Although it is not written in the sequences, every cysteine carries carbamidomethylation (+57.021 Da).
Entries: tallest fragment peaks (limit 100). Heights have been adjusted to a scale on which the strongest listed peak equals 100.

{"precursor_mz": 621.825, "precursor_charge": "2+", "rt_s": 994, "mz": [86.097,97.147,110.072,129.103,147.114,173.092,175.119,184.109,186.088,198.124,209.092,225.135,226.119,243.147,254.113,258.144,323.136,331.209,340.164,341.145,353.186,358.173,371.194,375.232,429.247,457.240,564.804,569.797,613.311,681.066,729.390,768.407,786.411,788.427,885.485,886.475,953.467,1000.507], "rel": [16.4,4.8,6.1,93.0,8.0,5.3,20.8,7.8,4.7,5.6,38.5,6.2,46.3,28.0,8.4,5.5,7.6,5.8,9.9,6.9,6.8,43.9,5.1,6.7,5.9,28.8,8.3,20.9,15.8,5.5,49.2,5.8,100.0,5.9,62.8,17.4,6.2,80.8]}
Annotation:
786.411	y_8
1000.507	y_10
885.485	y_9
729.390	y_7
226.119	b_2-NH3
358.173	b_3
457.240	b_4
243.147	b_2
175.119	y_1
86.097	imm(L/I)
613.311	precursor-NH3²⁺
340.164	b_3-H2O
564.804	y_11²⁺
341.145	b_3-NH3
375.232	y_3
225.135	b_2-H2O
429.247	a_4
768.407	y_8-H2O
Candidates: {"NKDVGPAGESLR": "99%"}
Molecular formula: C51H87N17O19; Calculated mass: 1241.6364 Da; Bond coverage: 7 of 11; Taxon: Paracoccus denitrificans; Residues whose order the peaks leave open: P6-E9, S10-L11

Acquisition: In terms of species, the sample is from Paracoccus denitrificans PD1222. The sample: strain: PD1222; material: cells; time: mid-exponential phase; extract: SDS lysate, tryptic peptides (SP3). Protease used: trypsin. Acquisition instrument: Q Exactive.